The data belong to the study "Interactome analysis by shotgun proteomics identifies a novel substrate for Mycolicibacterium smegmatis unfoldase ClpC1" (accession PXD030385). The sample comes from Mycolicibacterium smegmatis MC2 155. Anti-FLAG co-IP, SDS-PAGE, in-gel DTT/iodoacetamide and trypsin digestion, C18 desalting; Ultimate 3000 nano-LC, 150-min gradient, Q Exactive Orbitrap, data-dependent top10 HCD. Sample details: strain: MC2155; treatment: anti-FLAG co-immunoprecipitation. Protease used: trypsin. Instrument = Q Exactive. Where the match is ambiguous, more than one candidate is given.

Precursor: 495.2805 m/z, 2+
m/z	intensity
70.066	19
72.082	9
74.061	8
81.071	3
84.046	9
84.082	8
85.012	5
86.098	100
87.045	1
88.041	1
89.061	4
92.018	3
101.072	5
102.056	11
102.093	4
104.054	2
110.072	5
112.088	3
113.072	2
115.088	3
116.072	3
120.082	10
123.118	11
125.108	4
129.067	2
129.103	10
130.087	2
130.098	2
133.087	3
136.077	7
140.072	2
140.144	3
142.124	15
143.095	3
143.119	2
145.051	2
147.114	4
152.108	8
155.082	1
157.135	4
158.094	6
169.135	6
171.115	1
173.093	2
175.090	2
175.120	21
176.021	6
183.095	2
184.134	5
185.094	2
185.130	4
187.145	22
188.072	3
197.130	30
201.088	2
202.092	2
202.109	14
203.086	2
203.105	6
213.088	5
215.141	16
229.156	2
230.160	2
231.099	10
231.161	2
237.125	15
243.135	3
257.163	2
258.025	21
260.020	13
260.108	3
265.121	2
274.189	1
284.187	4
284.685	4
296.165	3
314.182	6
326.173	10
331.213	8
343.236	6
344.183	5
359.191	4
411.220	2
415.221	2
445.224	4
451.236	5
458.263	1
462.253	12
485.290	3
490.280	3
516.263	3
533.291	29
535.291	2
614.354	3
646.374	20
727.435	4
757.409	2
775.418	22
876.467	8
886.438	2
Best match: LTEIAMGVR 99%
Modified residues: none | Chemical formula: C42H76N12O13S | Calculated monoisotopic mass: 988.5376 Da | Mass error: +9.0 ppm | Backbone bonds with an ion: 8 of 8 | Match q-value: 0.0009 | Residues whose order the peaks leave open: none
Fragment assignments:
86.098 imm L/I
197.130 b2-H2O
533.291 y5
187.145 a2
775.418 y7
175.120 y1
646.374 y6
215.141 b2
462.253 y4
102.056 imm E
326.173 b3-H2O
231.099 int TE
72.082 imm V
84.046 imm E-H2O
331.213 y3
876.467 y8
74.061 imm T
314.182 y3-NH3
158.094 y1-NH3
203.105 int TE-CO
344.183 b3
213.088 int TE-H2O
445.224 y4-NH3
157.135 int IA-CO
185.130 int IA
260.108 int AMG
112.088 imm R-NH3
516.263 y5-NH3
243.135 int EI
257.163 y2-NH3
104.054 imm M
203.086 int AM
757.409 y7-H2O
175.090 int AM-CO
415.221 int TEIA
274.189 y2